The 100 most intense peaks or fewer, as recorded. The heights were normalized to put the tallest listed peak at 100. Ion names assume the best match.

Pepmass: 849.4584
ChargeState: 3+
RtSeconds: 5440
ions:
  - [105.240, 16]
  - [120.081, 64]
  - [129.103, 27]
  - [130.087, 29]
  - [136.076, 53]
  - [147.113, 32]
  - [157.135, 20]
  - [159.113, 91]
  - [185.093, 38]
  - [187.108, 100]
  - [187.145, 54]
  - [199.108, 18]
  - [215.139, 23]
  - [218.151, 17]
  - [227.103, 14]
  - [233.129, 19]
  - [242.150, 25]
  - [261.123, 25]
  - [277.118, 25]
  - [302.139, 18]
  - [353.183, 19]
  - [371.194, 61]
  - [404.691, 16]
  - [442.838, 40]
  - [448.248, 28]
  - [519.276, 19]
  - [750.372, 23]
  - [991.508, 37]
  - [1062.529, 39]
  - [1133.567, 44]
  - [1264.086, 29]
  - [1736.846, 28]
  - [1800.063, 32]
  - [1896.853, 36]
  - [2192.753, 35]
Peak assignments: 147.113 is y1; 218.151 is y2; 448.248 is y4; 519.276 is y5; 991.508 is y9; 1062.529 is y10; 1133.567 is y11; 187.108 is b2; 129.103 is y1-18; 130.087 is y1-17; 371.194 is b4-18; 159.113 is a2; 187.145 is int(TI-28); 215.139 is int(TI)
Possible peptides:
1. SVTTILEENLVTIAALETEAETAK: highly likely
Precursor error: +6.2 ppm | Bond coverage: 8 of 23 | Protein: HAMP domain protein (FUT82_14130, A0A0B7GU61)

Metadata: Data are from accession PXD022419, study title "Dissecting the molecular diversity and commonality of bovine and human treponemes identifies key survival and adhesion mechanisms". Conditions of this sample: material: cell pellet. Protease used: trypsin. The instrument was Q Exactive.